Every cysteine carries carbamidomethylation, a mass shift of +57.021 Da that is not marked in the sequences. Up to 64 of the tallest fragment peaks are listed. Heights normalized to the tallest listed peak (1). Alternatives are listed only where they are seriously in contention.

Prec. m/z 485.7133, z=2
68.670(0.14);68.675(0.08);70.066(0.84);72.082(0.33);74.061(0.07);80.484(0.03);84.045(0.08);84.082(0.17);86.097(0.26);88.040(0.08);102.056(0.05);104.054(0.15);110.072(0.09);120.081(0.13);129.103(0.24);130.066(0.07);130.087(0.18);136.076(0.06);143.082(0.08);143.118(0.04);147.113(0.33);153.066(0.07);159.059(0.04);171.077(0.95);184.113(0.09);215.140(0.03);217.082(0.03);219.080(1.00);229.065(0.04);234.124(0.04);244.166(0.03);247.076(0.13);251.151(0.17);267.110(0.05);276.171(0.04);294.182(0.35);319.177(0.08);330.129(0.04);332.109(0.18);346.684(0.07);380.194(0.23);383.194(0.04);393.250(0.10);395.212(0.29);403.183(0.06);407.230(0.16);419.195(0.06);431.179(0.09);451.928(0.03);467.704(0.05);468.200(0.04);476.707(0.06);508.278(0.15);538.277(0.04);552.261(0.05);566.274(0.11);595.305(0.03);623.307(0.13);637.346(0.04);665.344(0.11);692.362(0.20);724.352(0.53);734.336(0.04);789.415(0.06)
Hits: {"DMTDDVFK": 0.99}
Modified residues: none
Elemental formula: C41H63N9O16S
Share of listed intensity explained: 48%
Bond coverage: 6 of 7
Source protein: Formimidoyltransferase-cyclodeaminase (Ftcd, Q91XD4)
Protein positions: 504-511
Residues whose order the peaks leave open: D1-M2
Peaks accounted for: {"imm V": 72.082, "imm T": 74.061, "imm K-NH3": 84.082, "a1": 88.040, "imm M": 104.054, "imm F": 120.081, "y1-H2O": 129.103, "y1-NH3": 130.087, "y1": 147.113, "a2": 219.080, "b2-H2O": 229.065, "b2": 247.076, "y2-H2O": 276.171, "y2": 294.182, "int. DDV": 330.129, "int. TDD": 332.109, "y3": 393.250, "y7-H2O++": 419.195, "int. TDDV": 431.179, "precursor-H2O++": 476.707, "y4": 508.278, "y5": 623.307, "y6": 724.352}
Likely interfering peptide: IHEWVPPSTPYK [z=3] - b2 251.151, b3 380.194, y3 407.230, b4 566.274, b5 665.344, y6 692.362, y7 789.415

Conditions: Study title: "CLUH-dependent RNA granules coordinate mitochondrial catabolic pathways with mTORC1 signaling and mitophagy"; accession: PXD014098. The sample was taken from Mus musculus. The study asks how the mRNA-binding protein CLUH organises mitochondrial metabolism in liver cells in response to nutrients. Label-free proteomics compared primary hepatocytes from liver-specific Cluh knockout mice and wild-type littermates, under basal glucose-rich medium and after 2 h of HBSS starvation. Recorded for this sample: material: primary hepatocytes; genotype: liver-specific Cluh knockout. The digesting enzyme was trypsin. Instrument used: Q Exactive. Fragmentation used: HCD.